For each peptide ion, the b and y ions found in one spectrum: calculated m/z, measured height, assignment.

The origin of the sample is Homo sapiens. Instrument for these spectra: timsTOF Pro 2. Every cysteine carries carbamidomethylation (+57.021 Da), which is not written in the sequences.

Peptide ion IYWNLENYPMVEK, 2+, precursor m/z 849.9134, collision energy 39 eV
276.155 = 383 = y2; 277.155 = 608 = b2;
375.224 = 708 = y3; 463.234 = 558 = b3;
577.277 = 982 = b4; 603.317 = 932 = y5;
690.361 = 441 = b5; 766.380 = 466 = y6;
819.404 = 325 = b6; 880.423 = 425 = y7;
933.446 = 350 = b7; 1009.466 = 999 = y8;
1096.510 = 350 = b8; 1122.550 = 83 = y9;
1236.593 = 682 = y10; 1422.672 = 366 = y11;
1423.672 = 83 = b11

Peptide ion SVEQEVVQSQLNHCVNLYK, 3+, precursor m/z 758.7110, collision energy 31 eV
316.150 = 325 = b3; 444.209 = 195 = b4;
573.251 = 999 = b5; 672.320 = 386 = b6;
752.372 = 311 = y12²⁺; 796.402 = 237 = y6;
851.441 = 395 = y14²⁺; 915.962 = 390 = y15²⁺;
979.991 = 349 = y16²⁺; 1064.510 = 237 = b18²⁺;
1094.047 = 214 = y18²⁺

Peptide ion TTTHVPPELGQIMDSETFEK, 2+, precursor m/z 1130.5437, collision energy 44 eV
441.209 = 904 = b4; 540.278 = 174 = b5;
637.330 = 999 = b6; 740.346 = 729 = y6;
863.426 = 428 = b8

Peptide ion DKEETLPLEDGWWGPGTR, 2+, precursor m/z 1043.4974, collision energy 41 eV
430.241 = 943 = y4; 487.262 = 684 = y5;
603.262 = 703 = b5; 716.346 = 555 = b6;
859.421 = 999 = y7; 916.442 = 851 = y8;
926.483 = 462 = b8; 1031.469 = 759 = y9;
1055.526 = 185 = b9; 1170.552 = 537 = b10;
1370.649 = 925 = y12

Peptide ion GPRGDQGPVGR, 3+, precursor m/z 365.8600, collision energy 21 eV
214.634 = 249 = y4²⁺; 232.140 = 141 = y2;
242.119 = 198 = b5²⁺; 243.145 = 130 = y5²⁺;
306.148 = 191 = b6²⁺; 311.183 = 220 = b3;
331.209 = 559 = y3; 334.659 = 196 = b7²⁺;
368.204 = 200 = b4; 428.262 = 999 = y4;
432.720 = 284 = b9²⁺; 471.249 = 189 = y9²⁺;
483.231 = 433 = b5; 485.283 = 519 = y5;
611.290 = 471 = b6; 613.342 = 158 = y6;
668.311 = 667 = b7

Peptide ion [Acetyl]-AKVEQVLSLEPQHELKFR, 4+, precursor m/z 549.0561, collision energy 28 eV
470.261 = 602 = b4; 527.793 = 619 = y8²⁺;
592.315 = 500 = y9²⁺; 598.320 = 222 = b5;
648.857 = 745 = y10²⁺; 692.373 = 943 = y11²⁺;
692.409 = 254 = y5; 697.388 = 999 = b6;
748.915 = 626 = y12²⁺; 798.449 = 698 = y13²⁺;
829.468 = 848 = y6; 957.526 = 87 = y7;
1054.579 = 103 = y8; 1383.738 = 357 = y11

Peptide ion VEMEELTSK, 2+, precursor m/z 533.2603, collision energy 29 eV
229.118 = 846 = b2; 335.193 = 777 = y3;
448.277 = 943 = y4; 489.201 = 999 = b4;
577.319 = 472 = y5; 706.362 = 736 = y6;
837.402 = 833 = y7; 966.445 = 763 = y8

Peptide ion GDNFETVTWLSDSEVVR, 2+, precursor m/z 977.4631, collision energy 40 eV
274.187 = 489 = y2; 287.099 = 457 = b3;
373.256 = 404 = y3; 434.167 = 680 = b4;
502.298 = 914 = y4; 563.210 = 786 = b5;
589.330 = 617 = y5; 664.257 = 563 = b6;
704.357 = 999 = y6; 763.326 = 510 = b7;
791.389 = 712 = y7; 864.373 = 531 = b8;
904.473 = 648 = y8; 1050.453 = 383 = b9;
1090.553 = 755 = y9; 1163.537 = 340 = b10;
1191.600 = 967 = y10; 1250.569 = 478 = b11;
1290.669 = 553 = y11; 1365.596 = 276 = b12;
1391.717 = 553 = y12; 1520.759 = 617 = y13;
1667.828 = 149 = y14; 1680.739 = 128 = b15

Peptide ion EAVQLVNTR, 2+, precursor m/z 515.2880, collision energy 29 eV
276.167 = 91 = y2; 300.155 = 123 = b3;
390.210 = 224 = y3; 428.214 = 59 = b4;
489.278 = 533 = y4; 541.298 = 107 = b5;
602.362 = 668 = y5; 640.366 = 79 = b6;
730.421 = 999 = y6; 829.489 = 309 = y7;
900.526 = 95 = y8

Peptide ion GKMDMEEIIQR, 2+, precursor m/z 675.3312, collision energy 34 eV
317.164 = 478 = b3; 416.262 = 521 = y3;
529.346 = 982 = y4; 563.232 = 196 = b5;
658.388 = 751 = y5; 692.274 = 94 = b6;
787.431 = 871 = y6; 821.317 = 350 = b7;
918.471 = 222 = y7; 1033.498 = 999 = y8;
1047.485 = 171 = b9; 1164.539 = 785 = y9;
1175.543 = 376 = b10

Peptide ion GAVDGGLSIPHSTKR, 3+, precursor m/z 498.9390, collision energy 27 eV
228.134 = 117 = b3; 314.680 = 152 = y5²⁺;
343.161 = 20 = b4; 363.206 = 194 = y6²⁺;
419.748 = 195 = y7²⁺; 463.264 = 121 = y8²⁺;
491.294 = 129 = y4; 519.806 = 164 = y9²⁺;
548.317 = 178 = y10²⁺; 570.288 = 117 = b7;
576.828 = 84 = y11²⁺; 628.353 = 149 = y5;
634.341 = 371 = y12²⁺; 683.875 = 119 = y13²⁺;
725.405 = 999 = y6; 838.489 = 139 = y7;
925.521 = 250 = y8; 1038.605 = 70 = y9;
1095.627 = 47 = y10